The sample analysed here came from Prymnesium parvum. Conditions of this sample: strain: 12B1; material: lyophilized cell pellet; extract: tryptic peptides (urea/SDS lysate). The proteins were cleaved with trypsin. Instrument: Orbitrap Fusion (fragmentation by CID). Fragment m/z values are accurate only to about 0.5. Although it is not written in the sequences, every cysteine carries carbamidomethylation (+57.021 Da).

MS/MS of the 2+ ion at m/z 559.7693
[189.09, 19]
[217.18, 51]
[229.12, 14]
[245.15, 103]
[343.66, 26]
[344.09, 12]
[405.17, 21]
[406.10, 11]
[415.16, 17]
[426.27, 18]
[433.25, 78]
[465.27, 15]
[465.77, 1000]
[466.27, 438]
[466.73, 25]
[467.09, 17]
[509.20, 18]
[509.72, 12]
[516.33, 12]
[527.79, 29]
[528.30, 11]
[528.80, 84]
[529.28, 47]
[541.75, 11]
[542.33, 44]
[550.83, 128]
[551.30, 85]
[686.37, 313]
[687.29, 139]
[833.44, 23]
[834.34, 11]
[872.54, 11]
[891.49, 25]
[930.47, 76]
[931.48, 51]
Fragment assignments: {"426.27": "y4+", "686.37": "y6+", "343.66": "y6++", "833.44": "y7+", "930.47": "y8+", "465.77": "y8++", "189.09": "b2+", "433.25": "b4+", "405.17": "a4+", "550.83": "precursor-H2O++", "687.29": "y6+ isotope", "834.34": "y7+ isotope", "931.48": "y8+ isotope"}
Possible sequences: {"TSPFPYGGHR": "99%"}
Modifications: none
Formula: C51H71N15O14
Calculated mass: 1117.5305 Da
Matched intensity: 63%
Cleavages seen: 4 of 9